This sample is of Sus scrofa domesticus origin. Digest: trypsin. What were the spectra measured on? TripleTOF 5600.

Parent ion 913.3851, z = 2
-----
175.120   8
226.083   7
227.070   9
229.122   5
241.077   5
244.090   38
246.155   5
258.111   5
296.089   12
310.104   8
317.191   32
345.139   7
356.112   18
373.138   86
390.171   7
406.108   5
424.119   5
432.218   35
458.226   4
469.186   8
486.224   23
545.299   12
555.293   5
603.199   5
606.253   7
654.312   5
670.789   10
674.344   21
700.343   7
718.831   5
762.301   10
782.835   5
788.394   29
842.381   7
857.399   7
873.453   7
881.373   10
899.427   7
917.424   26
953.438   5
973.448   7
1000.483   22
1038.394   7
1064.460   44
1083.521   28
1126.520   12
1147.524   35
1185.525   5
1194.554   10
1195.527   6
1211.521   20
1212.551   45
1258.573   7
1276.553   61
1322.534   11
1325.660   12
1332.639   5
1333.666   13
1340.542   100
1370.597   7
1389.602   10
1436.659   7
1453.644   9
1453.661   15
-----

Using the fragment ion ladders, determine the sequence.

At charge 2+, a precursor m/z of 913.3851 gives a neutral mass of 1824.756 Da.

y-ion ladder, read starting at the C-terminus, from H2O plus a proton (19.018):
y1 175.120: +156.102 = R
y2 246.155: +71.035 = A
y3 317.191: +71.036 = A
y4 432.218: +115.027 = D
y5 545.299: +113.081 = L/I
y6 674.344: +129.045 = E
y7 788.394: +114.050 = N
y8 917.424: +129.030 = E
y9 1064.460: +147.036 = M(+15.99)
y11 1340.542: +276.082 = a gap consistent with E + M(+15.99)
y12 1453.644: +113.102 = L/I
Beyond the last y ion, up to the whole peptide (MH+): 372.12 = an unassigned stretch

In the b series, reading runs from the N-terminus and begins at a proton (1.007):
b2 244.090: +243.083 = a gap consistent with D + Q, or E + N, or G + W
b3 373.138: +129.048 = E
b4 486.224: +113.086 = L/I
b6 762.301: +276.077 = a gap consistent with E + M(+15.99)
b8 1038.394: +276.093 = a gap consistent with E + F, or E + M(+15.99)

Putting the steps together: [gap 243.083]EL[gap 276.077]M[Oxidation]ENELDAAR. This is not a full sequence. Mass does not tell L from I, so L stands for either.

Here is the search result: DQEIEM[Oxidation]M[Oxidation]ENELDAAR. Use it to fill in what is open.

243.083 = DQ (calculated 243.086)
276.077 = EM[Oxidation] (calculated 276.078)
The whole peptide comes to 1824.751 Da, against 1824.756 measured.

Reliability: confident
Ions assigned: 175.120 y1, 226.083 b2-H2O, 227.070 b2-NH3, 244.090 b2, 246.155 y2, 317.191 y3, 345.139 a3, 356.112 b3-NH3, 373.138 b3, 390.171 int(IEM[Oxidation]), 406.108 int(EM[Oxidation]M[Oxidation]-H2O), 424.119 int(EM[Oxidation]M[Oxidation]), 432.218 y4, 458.226 a4, 469.186 b4-NH3, 486.224 b4, 545.299 y5, 606.253 y10++, 670.789 y11++, 674.344 y6, 762.301 b6, 782.835 y13-H2O++, 788.394 y7, 899.427 y8-H2O, 917.424 y8, 1038.394 b8, 1064.460 y9, 1211.521 y10, 1322.534 y11-H2O, 1340.542 y11, 1453.644 y12